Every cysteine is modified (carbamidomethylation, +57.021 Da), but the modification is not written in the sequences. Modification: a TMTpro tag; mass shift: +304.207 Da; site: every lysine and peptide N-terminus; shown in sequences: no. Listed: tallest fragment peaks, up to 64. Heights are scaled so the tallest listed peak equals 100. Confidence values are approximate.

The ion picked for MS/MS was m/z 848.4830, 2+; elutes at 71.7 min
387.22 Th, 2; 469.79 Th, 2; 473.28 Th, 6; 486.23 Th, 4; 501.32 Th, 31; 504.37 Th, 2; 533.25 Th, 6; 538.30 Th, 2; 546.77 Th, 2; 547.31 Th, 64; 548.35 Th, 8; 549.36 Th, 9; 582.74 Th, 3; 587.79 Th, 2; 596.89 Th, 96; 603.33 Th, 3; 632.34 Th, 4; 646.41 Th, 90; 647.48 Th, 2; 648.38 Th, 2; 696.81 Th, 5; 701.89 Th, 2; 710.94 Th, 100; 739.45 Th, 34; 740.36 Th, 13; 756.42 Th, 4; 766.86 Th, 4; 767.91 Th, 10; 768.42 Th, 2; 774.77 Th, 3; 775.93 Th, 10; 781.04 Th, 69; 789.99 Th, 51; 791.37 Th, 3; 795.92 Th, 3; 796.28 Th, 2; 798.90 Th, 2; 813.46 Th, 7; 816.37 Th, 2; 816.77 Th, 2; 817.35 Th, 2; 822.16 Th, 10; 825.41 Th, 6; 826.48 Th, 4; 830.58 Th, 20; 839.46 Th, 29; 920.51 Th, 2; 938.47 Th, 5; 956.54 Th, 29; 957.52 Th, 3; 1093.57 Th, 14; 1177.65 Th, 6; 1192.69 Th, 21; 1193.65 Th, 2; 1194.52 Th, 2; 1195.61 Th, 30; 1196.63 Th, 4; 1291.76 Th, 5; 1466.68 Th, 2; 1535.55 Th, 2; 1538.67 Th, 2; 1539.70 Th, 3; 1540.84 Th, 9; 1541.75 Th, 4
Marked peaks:
y5	504.37
y6 +V	603.33
y7 +H	740.36
y12	1195.61
b2 +PV	501.32
b5 +PGT	756.42
b7 +SL	956.54
b8 +H	1093.57
b8^2	547.31
b9 +V	1192.69
b9^2	596.89
b10 +V	1291.76
b10^2	646.41
b11^2 +E	710.94
b12^2 +G	739.45
b13^2 +T	789.99
y4-H2O	387.22
y5-H2O	486.23
y12-H2O	1177.65
b6-H2O	825.41
b7-H2O	938.47
b13-H2O^2	781.04
a2	473.28
precursor-H2O^2	839.46
b7 M+1	957.52
b9 M+1	1193.65
y12 M+1	1196.63
Likeliest peptide: PVPGTSLHVVEGTV
Chance of being right: 99%
Chemical formula: C70[13C]7H127N17[15N]2O23
Precursor mass error: -0.8 ppm
Intensity explained: 82%
Cleavages seen: 9 of 13
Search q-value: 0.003
Source protein: O-methyltransferase (KY5_6672c, A0A291QIR9)
Position in protein: 329-342
Protein's organism: Streptomyces formicae
Residues the ladder does not order: P1-V2, P3-T5, S6-L7

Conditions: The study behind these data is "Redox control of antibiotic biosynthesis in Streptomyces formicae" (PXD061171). Sample organism: Streptomyces formicae. Sample details: material: whole-cell biomass; medium: SFM agar; time: 5 days growth. The proteins were cleaved with trypsin. Run on Orbitrap Eclipse, fragmented with CID. Fragments were measured at unit resolution, so match them within 0.5 m/z.